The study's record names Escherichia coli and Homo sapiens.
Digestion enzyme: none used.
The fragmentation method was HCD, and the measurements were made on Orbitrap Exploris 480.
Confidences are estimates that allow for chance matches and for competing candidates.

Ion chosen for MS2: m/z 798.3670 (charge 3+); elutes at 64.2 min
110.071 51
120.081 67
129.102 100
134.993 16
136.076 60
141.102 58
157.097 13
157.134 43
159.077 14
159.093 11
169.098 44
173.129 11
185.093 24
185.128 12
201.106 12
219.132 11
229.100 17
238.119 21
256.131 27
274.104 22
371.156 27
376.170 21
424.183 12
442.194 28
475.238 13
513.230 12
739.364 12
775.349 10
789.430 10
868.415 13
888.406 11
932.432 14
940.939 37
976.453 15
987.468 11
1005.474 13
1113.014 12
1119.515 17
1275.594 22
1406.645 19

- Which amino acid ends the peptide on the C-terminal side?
  Leucine or isoleucine, L/I.

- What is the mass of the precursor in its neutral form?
  The m/z less the proton mass (1.00728), all multiplied by 3, is 2392.079 Da.

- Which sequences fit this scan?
  APSADAPMFVMGVNHEKYDNSL 99%

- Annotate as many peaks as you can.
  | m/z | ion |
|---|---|
| 110.071 | immonium H |
| 120.081 | immonium F |
| 129.102 | int GV-CO |
| 136.076 | immonium Y |
| 141.102 | a2 |
| 157.097 | int GV |
| 159.077 | int SA |
| 169.098 | b2 |
| 185.093 | int PS |
| 201.106 | int PM-CO |
| 219.132 | y2 |
| 229.100 | int PM |
| 238.119 | b3-H2O |
| 256.131 | b3 |
| 274.104 | int SAD |
| 371.156 | int PSAD |
| 376.170 | int PMF |
| 424.183 | b5-H2O |
| 442.194 | b5 |
| 475.238 | int PMFV |
| 513.230 | b6 |
| 739.364 | y6 |
| 868.415 | y7 |
| 888.406 | b9 |
| 932.432 | y16-NH3++ |
| 940.939 | y16++ |
| 976.453 | y17++ |
| 987.468 | b10 |
| 1005.474 | y8 |
| 1113.014 | y20++ |
| 1119.515 | y9 |
| 1275.594 | y11 |
| 1406.645 | y12 |

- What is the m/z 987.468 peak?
  m/z 987.468 represents b10, namely the first 10 residues (APSADAPMFV), charge 1+.

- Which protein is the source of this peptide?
  Glyceraldehyde-3-phosphate dehydrogenase (GAPDH, P04406, Homo sapiens), residues 123 to 144.